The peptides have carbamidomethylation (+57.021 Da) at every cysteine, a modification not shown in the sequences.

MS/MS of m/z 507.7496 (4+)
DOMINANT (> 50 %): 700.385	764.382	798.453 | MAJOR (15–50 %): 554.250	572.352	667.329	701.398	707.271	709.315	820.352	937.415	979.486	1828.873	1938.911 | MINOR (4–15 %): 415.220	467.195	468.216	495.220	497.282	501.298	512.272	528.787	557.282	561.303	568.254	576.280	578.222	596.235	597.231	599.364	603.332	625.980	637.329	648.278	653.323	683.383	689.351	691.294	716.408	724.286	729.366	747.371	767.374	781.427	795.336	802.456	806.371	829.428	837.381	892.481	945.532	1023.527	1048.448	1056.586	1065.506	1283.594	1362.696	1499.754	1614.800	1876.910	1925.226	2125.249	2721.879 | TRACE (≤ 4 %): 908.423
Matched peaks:
554.25 → y4
667.33 → y5 +I
764.38 → y6 +P
892.48 → y7 +K
1023.53 → y8 +M
512.27 → y8++
1362.70 → y11 +ELP
1499.75 → y12 +H
1614.80 → y13 +D
1828.87 → y15 +DV
795.34 → b7
908.42 → b8 +L
603.33 → y5-CH4SO
700.39 → y6-CH4SO
747.37 → y6-NH3
1938.91 → y16-H2O
648.28 → b6-H2O
729.37 → b13-NH3++
467.20 → int. DVDH
495.22 → int. DHEL
Sequences that fit:
  AQDVDHELPMKPITM(+15.99)MR, tentative
  AQDVDHELPMKPITMM(+15.99)R, tentative

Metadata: This sample is of Phytophthora nicotianae origin. Sample conditions: material: zoospore flagella membrane fraction; time: zoospore stage; medium: V8 liquid medium, then 2% water agar for 7 days, zoospores released in water; extract: membrane-enriched (Mem-PER), SDS-PAGE gel band in-gel tryptic digest. Digestion of the proteins employed trypsin. The instrument was timsTOF Pro.